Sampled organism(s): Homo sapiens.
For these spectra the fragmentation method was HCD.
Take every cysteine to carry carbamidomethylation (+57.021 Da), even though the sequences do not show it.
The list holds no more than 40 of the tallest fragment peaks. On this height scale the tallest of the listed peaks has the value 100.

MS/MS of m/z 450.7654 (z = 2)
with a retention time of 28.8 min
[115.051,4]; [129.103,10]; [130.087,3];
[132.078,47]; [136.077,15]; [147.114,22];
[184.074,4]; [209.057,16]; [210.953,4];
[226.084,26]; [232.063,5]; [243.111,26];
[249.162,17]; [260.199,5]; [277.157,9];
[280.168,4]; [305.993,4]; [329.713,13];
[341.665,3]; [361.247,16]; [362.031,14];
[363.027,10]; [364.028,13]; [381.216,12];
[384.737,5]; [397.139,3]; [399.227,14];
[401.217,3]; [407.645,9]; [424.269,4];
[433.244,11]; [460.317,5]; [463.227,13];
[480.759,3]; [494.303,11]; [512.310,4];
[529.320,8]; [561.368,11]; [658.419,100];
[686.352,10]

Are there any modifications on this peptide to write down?
No, there is none to report.

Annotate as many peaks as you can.
y1 at 147.114, y2 at 260.199, y3 at 361.247, y4 at 460.317, y5 at 561.368, y6 at 658.419, y6 2+ at 329.713, b2 at 243.111, y1-H2O at 129.103, y1-NH3 at 130.087, y7-H2O 2+ at 384.737, b2-NH3 at 226.084, int. PTVT at 399.227, int. PTVTI at 512.310

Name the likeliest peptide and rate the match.
NQPTVTIK (confidence 99%)

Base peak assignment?
m/z 658.419 is assigned as y6, that is, the last 6 residues (PTVTIK), charge 1+.

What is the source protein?
Endoplasmic reticulum chaperone BiP (HSPA5, P11021), residues 457 to 464.

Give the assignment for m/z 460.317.
Assignment for m/z 460.317: y4, i.e. the last 4 residues (VTIK), charge 1+.